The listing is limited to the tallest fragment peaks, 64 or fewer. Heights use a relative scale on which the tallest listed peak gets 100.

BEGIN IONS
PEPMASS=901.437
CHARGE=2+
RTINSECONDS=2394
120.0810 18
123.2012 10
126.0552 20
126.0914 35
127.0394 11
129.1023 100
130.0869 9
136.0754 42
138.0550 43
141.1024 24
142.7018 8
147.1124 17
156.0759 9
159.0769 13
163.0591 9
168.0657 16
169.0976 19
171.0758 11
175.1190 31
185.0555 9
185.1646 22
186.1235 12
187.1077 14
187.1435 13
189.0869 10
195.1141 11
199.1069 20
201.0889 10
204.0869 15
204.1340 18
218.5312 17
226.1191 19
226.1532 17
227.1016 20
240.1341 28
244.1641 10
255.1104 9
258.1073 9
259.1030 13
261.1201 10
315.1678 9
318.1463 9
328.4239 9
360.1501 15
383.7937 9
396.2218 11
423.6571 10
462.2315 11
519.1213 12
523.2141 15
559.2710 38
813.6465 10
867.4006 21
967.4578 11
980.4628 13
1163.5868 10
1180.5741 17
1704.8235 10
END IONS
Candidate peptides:
#1 TSGNYVTVIGHNPEEGK (confidence 99%)
Monoisotopic mass: 1800.8642 Da
Matched intensity: 35%
Bonds covered: 7 of 16
Measured neutral mass: 1800.859 Da
Order taken from the database: T1-S2, G3-N4, V6-I9, G10-N12, P13-E15
Peak assignments:
  129.10 y1-H2O
  130.09 y1-NH3
  136.08 imm Y
  147.11 y1
  171.08 b2-H2O
  186.12 y2-H2O
  187.11 y2-NH3
  189.09 b2
  204.13 y2
  259.10 internal SGN
  315.17 y3-H2O
  360.15 b4
  523.21 b5
  559.27 y5
  867.40 y8

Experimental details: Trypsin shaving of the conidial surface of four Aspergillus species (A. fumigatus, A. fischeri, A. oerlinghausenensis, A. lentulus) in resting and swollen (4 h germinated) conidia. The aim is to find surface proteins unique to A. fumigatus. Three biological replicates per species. Proteins were subjected to digestion with trypsin. Instrument of acquisition: Q Exactive HF.